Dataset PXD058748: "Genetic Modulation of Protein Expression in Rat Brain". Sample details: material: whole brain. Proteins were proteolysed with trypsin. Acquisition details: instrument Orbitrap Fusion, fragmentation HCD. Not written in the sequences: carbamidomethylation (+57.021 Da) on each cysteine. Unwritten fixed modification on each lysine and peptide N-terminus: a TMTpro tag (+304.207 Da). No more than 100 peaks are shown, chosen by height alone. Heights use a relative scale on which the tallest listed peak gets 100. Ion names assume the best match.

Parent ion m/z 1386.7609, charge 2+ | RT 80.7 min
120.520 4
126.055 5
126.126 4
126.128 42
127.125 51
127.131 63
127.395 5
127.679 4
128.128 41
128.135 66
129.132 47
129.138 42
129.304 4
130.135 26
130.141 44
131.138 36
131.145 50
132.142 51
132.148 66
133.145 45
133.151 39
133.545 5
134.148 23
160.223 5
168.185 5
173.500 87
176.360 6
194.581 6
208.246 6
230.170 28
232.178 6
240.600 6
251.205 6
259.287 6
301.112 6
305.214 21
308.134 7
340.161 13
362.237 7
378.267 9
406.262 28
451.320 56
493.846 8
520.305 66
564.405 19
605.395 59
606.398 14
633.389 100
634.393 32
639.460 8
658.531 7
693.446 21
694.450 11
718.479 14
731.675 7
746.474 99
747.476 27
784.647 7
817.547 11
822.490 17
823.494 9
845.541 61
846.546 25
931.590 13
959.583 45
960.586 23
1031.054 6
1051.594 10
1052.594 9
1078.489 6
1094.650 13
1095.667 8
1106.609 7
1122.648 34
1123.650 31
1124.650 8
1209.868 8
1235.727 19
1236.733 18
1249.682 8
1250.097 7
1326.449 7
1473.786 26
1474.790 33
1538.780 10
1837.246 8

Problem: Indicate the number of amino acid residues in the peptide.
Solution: 18 residues long.

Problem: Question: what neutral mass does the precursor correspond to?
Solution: Subtract 1.00728 from the m/z and multiply the result by 2: 2771.507 Da.

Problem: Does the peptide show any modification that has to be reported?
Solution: Yes; oxidation on M12.

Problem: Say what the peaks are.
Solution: 451.32 = y1 +K | 564.41 = y2 +L | 693.45 = y3 +E | 822.49 = y4 +E | 1051.59 = y6 +TQ | 406.26 = b1 +T | 520.31 = b2 +N | 633.39 = b3 +L | 746.47 = b4 +I | 845.54 = b5 +V | 959.58 = b6 +N | 1122.65 = b7 +Y | 1235.73 = b8 +L | 1473.79 = y10-CH4SO | 378.27 = a1 | 605.40 = a3 | 718.48 = a4 | 817.55 = a5 | 931.59 = a6 | 1094.65 = a7 | 340.16 = PQN internal | 305.21 = tag ion | 126.13 = reporter ion | 126.13 = reporter ion | 127.13 = reporter ion | 127.13 = reporter ion | 128.13 = reporter ion | 128.14 = reporter ion | 129.13 = reporter ion | 129.14 = reporter ion | 130.14 = reporter ion | 130.14 = reporter ion | 131.14 = reporter ion | 131.15 = reporter ion | 132.14 = reporter ion | 132.15 = reporter ion | 133.15 = reporter ion | 133.15 = reporter ion | 134.15 = reporter ion | 606.40 = a3+i | 634.39 = b3+i | 694.45 = y3+i | 747.48 = b4+i | 823.49 = y4+i | 846.55 = b5+i | 960.59 = b6+i | 1052.59 = y6+i | 1123.65 = b7+i | 1124.65 = b7+2i | 1236.73 = b8+i | 1474.79 = y10-CH4SO+i

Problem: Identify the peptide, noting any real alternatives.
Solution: TNLIVNYLPQNM(+15.99)TQEELK
Estimated probability: 99%
Could also be: none close

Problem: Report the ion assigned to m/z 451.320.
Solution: At m/z 451.320: y1, corresponding to the last residue (K), charge 1+.